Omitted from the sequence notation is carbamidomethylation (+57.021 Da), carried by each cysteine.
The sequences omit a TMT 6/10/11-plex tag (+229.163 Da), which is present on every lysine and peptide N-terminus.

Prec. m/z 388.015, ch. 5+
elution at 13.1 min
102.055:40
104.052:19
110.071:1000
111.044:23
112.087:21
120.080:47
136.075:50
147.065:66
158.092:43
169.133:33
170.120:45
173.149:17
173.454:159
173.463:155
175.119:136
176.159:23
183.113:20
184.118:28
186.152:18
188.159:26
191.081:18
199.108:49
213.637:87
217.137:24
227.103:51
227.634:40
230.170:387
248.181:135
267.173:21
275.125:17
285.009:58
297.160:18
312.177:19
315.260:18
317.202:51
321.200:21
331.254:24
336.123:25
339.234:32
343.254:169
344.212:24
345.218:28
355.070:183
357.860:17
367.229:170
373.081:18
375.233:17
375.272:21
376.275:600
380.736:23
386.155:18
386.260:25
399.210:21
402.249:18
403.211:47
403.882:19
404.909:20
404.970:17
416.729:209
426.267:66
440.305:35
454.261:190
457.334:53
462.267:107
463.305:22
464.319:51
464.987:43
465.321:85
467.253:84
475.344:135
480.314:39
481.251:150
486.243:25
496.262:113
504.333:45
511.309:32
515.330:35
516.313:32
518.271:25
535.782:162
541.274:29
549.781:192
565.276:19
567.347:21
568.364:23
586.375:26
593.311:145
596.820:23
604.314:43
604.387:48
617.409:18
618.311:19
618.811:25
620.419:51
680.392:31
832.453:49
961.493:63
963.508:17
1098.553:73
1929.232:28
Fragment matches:
- 102.055: immonium E
- 110.071: immonium H
- 112.087: immonium R-NH3
- 120.080: immonium F
- 230.170: cleaved tag
- 267.173: b2++
- 376.275: y1
- 416.729: b5++
- 457.334: y2-H2O
- 475.344: y2
- 481.251: b6++
- 515.330: b2-H2O
- 516.313: b2-NH3
- 549.781: b7++
- 586.375: y3-H2O
- 604.387: y3
- 618.311: b8++
- 618.811: b8++ 13C
- 832.453: b5
- 961.493: b6
- 1098.553: b7
Putative peptide: FRPSDEHHPEVK - almost certain, 99%
Elemental formula: C81[13C]8H136N22[15N]2O24
Monoisotopic mass: 1935.0368 Da
Explained intensity: 45%
Bond coverage: 8 of 11
Protein's organism: Homo sapiens

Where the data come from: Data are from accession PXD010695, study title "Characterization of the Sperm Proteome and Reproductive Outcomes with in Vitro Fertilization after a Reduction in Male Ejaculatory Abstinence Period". Taxon: Homo sapiens. Conditions of this sample: material: sperm from semen; clinical group: normal. Cleaved with trypsin. The fragmentation method was HCD, and the measurements were made on Orbitrap Fusion.